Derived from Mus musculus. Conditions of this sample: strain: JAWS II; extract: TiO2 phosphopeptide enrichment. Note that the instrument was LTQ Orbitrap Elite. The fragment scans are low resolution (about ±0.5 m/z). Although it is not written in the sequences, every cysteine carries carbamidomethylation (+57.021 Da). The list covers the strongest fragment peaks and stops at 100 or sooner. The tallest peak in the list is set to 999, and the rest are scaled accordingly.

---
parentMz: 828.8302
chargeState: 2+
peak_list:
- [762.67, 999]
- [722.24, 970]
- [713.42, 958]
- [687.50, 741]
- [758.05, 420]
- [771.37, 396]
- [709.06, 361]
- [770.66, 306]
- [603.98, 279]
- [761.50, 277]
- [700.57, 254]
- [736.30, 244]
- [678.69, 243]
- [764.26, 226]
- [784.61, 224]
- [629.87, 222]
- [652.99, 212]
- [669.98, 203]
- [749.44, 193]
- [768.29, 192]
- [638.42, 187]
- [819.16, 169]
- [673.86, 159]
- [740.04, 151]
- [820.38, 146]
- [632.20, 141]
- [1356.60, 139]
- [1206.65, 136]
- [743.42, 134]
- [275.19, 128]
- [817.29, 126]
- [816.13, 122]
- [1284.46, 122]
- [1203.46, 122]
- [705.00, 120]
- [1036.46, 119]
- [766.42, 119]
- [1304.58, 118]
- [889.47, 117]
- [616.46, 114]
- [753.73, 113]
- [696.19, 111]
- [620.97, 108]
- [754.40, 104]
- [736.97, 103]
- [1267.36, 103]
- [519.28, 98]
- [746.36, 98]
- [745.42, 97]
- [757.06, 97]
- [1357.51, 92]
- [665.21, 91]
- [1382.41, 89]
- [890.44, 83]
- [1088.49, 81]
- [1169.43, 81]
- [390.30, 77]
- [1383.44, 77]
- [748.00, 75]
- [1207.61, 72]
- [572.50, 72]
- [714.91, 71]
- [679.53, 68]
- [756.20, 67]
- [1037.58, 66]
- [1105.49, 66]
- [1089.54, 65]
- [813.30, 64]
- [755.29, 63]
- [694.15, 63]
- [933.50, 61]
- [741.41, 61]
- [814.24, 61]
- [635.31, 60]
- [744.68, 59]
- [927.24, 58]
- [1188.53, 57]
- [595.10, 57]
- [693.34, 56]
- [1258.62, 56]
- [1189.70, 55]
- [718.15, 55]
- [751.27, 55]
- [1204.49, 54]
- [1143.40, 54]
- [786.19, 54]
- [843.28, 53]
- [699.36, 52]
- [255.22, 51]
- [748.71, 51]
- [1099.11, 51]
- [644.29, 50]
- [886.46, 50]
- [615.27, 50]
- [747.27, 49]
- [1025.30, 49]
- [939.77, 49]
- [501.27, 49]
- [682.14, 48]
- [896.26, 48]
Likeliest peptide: NAS[Phospho]TS[Phospho]FQELEDKK
Chance of being right: 85%
Other contenders: NAS[Phospho]T[Phospho]SFQELEDKK (confidence 10%)
Localization is not certain.
Elemental formula: C63H103N17O31P2 | Precursor mass error: -1.4 ppm | Explained intensity: 30% | Cleavages seen: 10 of 12 | Protein's organism: Mus musculus | Precursor neutral mass: 1655.646 Da
Assignments (first sequence):
y_11-H3PO4++	687.50
b_5-NH3 or y_10-H3PO4++	603.98
y_6	761.50
y_11++	736.30
y_10++	652.99
b_6	768.29
y_5	632.20
y_10-H3PO4	1206.65
y_6-H2O	743.42
y_2	275.19
b_11-H3PO4	1284.46
y_9	1203.46
y_8	1036.46
y_10	1304.58
y_7	889.47
b_5	620.97
b_10	1267.36
y_4	519.28
b_11	1382.41
y_7 13C	890.44
b_10-H3PO4	1169.43
y_3	390.30
b_11 13C	1383.44
y_10-H3PO4 13C	1207.61
y_8 13C	1037.58
y_9-H3PO4	1105.49
b_8-H3PO4	927.24
b_6-NH3	751.27
y_9 13C	1204.49
b_3-H3PO4	255.22
y_5-NH3	615.27
b_8	1025.30
y_4-H2O	501.27
b_7	896.26